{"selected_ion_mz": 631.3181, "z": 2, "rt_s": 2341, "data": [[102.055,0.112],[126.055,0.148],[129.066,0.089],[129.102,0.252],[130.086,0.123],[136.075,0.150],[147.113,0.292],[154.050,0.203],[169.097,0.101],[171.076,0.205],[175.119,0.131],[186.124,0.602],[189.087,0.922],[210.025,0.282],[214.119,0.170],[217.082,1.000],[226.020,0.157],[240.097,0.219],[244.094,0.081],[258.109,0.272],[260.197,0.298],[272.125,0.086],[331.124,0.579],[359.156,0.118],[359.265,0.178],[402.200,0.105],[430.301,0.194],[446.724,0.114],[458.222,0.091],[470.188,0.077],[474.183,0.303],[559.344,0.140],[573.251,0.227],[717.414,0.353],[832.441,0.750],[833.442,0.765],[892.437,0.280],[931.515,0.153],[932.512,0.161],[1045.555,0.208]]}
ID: SENVDSAEAVLK
Probability correct: 99%
Competing matches: none in contention
Theoretical neutral mass: 1260.6198 Da | Precursor error: +1.5 ppm | Explained intensity: 71% | Measured neutral mass: 1260.622 Da
Peaks accounted for: 102.055 [E immonium]; 129.102 [y1-H2O]; 130.086 [y1-NH3]; 147.113 [y1]; 186.124 [int NV-CO]; 189.087 [a2]; 214.119 [int NV]; 217.082 [b2]; 244.094 [int EN]; 260.197 [y2]; 272.125 [int AEA]; 331.124 [b3]; 359.156 [int SAEA]; 359.265 [y3]; 430.301 [y4]; 559.344 [y5]; 717.414 [y7]; 832.441 [y8]; 833.442 [y8 M+1]; 931.515 [y9]; 932.512 [y9 M+1]; 1045.555 [y10]

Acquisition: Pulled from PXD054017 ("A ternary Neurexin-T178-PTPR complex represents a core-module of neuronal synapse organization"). Organisms in this study: Mus musculus and Rattus norvegicus. Proteins were digested with trypsin.